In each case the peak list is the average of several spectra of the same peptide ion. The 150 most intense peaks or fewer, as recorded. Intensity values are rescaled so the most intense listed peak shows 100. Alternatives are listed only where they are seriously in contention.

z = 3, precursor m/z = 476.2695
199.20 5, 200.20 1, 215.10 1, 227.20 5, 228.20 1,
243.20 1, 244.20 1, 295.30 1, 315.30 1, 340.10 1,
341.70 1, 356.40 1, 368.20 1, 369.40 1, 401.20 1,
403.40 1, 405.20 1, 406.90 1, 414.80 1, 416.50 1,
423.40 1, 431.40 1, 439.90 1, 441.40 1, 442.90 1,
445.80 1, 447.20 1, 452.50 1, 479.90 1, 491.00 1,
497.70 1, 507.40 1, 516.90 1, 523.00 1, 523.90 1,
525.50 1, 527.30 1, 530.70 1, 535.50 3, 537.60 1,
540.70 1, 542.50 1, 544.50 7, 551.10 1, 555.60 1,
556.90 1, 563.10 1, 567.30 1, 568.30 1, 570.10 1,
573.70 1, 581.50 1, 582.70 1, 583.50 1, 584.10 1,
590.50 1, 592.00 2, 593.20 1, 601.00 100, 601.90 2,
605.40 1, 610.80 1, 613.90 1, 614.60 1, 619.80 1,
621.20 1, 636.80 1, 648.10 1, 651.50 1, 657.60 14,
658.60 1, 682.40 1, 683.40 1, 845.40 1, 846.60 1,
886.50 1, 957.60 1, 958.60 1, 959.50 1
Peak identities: 544.50 -> y9 2+; 601.00 -> y10 2+; 657.60 -> y11 2+; 535.50 -> y9-H2O 2+; 199.20 -> a2
Rank 1: ILIELYTEHAPK, 0.90
Elemental formula: C67H107N15O19
Monoisotopic mass: 1425.7868 Da
Matched intensity: 78%

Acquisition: The specimen is from Schizosaccharomyces pombe. Fragmentation used: CID. MS2 resolution: low (0.5 m/z tolerance).